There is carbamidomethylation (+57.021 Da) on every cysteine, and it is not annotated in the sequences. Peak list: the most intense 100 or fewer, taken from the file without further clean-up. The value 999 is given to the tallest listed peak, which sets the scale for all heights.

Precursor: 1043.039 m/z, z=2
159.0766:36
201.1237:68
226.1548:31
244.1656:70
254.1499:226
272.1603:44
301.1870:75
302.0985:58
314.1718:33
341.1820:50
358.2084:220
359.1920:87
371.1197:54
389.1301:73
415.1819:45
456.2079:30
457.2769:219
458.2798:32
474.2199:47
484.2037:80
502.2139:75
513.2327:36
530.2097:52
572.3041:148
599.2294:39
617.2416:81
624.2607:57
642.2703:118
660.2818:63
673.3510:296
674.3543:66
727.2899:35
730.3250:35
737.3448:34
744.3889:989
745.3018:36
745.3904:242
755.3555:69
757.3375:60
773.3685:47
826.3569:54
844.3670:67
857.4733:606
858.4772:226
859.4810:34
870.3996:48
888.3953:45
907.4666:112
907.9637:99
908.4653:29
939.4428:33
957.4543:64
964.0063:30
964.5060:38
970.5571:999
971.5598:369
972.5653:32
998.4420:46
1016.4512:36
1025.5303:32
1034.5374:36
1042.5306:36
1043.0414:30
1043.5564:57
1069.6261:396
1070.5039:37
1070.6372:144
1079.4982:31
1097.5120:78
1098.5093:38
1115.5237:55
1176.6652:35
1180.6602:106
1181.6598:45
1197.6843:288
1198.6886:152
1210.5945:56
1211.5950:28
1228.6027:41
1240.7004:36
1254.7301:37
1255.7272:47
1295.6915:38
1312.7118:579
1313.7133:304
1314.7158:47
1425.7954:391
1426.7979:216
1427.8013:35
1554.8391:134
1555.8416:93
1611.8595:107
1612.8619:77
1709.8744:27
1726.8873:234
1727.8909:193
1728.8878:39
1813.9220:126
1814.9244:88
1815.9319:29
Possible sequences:
1. GTLSN[Deamidated]GELDQVLIATDVGGPK (firm, 99%)
Mods: deamidation on N5 | Explained intensity: 89% | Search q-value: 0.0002 | Protein: Exopolysaccharide export protein (epsB, P72877) | Residues: 336-356 | Neutral mass: 2084.063 Da | Residues the ladder does not order: G1-T2, P20-K21
Peak annotations: y10 (970.5571), y8 (744.3889), y9 (857.4733), y13 (1312.7118), y11 (1069.6261), y14 (1425.7954), y10 13C (971.5598), y13 13C (1313.7133), y7 (673.3510), y12 (1197.6843), y8 13C (745.3904), y17 (1726.8873), y9 13C (858.4772), b3-H2O (254.1499), y4 (358.2084), y5 (457.2769), y14 13C (1426.7979), y17 13C (1727.8909), y12 13C (1198.6886), y6 (572.3041), y11 13C (1070.6372), y15 (1554.8391), y18 (1813.9220), b7-H2O (642.2703), y18++ (907.4666), y16 (1611.8595), y12-NH3 (1180.6602), y18++ 13C (907.9637), y15 13C (1555.8416), y18 13C (1814.9244), b4 (359.1920), b11-H2O (1097.5120), y16 13C (1612.8619), y3 (301.1870), int SN[Deamidated]GE (389.1301), y2 (244.1656), b8-H2O (755.3555), int LS (201.1237), y7 13C (674.3543), b7 (660.2818), int N[Deamidated]GE (302.0985), b12-H2O (1210.5945), b11 (1115.5237), b4-H2O (341.1820), b5 (474.2199), b8 (773.3685), y13 13C2 (1314.7158), b10-H2O (998.4420), y12-NH3 13C (1181.6598), b9 (888.3953), int N[Deamidated]GEL (415.1819), b3 (272.1603), b12 (1228.6027), y17 13C2 (1728.8878), y13-NH3 (1295.6915), b11-H2O 13C (1098.5093), y19++ 13C (964.5060), b6-H2O (513.2327), b2 (159.0766), b10 (1016.4512), y14 13C2 (1427.8013), y9 13C2 (859.4810), y10 13C2 (972.5653), y5 13C (458.2798), y2-H2O (226.1548), b5-H2O (456.2079), prec++ (1043.0414), y19++ (964.0063), y18++ 13C2 (908.4653), y18 13C2 (1815.9319), b12-H2O 13C (1211.5950), b17-H2O (1709.8744)

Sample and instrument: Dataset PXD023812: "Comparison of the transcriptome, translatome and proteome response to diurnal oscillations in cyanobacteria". Biological source: Synechocystis sp. PCC 6803 substr. GT-I. Conditions of this sample: strain: PCC 6803 substrain GT-I; material: cells; medium: BG-11; setting: turbidostat photobioreactor, artificial day-night light regime, 7% CO2. Proteolytic enzyme: trypsin. Instrument and fragmentation method: Q Exactive HF, HCD.